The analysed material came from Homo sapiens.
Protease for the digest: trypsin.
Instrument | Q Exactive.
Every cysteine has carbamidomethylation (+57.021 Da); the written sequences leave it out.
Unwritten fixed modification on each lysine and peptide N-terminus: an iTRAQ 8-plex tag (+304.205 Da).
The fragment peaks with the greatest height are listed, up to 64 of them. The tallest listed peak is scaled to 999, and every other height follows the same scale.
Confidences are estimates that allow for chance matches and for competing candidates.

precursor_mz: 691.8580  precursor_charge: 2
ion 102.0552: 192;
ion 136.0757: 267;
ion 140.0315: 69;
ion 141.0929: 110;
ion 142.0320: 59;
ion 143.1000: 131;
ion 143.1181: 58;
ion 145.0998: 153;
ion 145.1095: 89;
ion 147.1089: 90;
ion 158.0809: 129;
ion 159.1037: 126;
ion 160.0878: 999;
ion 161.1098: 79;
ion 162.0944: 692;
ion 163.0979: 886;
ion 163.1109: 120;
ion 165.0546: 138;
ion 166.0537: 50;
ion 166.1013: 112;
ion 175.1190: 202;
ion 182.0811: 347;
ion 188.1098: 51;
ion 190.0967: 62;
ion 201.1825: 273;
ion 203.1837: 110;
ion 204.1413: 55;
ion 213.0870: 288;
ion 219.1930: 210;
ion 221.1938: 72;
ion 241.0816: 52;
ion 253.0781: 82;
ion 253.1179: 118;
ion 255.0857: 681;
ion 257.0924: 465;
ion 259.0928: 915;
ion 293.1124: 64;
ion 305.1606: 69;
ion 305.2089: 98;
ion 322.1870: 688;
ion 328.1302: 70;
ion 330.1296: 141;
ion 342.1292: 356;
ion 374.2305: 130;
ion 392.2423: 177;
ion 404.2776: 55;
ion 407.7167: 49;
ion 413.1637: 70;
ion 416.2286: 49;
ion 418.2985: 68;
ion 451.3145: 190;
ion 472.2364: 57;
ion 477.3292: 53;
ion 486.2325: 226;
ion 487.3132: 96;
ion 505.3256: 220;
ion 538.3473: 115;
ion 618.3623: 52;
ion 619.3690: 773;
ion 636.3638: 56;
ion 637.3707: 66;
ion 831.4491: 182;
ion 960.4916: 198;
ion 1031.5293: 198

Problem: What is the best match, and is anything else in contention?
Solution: SINPDEAVAY (0.99)

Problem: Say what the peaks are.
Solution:
| m/z | ion |
|---|---|
| 102.06 | E immonium |
| 136.08 | Y immonium |
| 182.08 | y(1) |
| 253.12 | y(2) |
| 342.13 | int(PDE) |
| 392.24 | b(1) |
| 413.16 | int(PDEA) |
| 477.33 | a(2) |
| 487.31 | b(2)-H2O |
| 505.33 | b(2) |
| 619.37 | b(3) |
| 831.45 | b(5) |
| 960.49 | b(6) |
| 1031.53 | b(7) |

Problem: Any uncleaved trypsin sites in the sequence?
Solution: Missed sites: 0.

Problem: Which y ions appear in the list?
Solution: y1 and y2.

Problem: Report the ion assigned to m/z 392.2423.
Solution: Peak m/z 392.2423 -> b(1): the first residue (S), charge 1+.

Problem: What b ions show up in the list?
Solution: b1, b2, b3, b5, b6 and b7.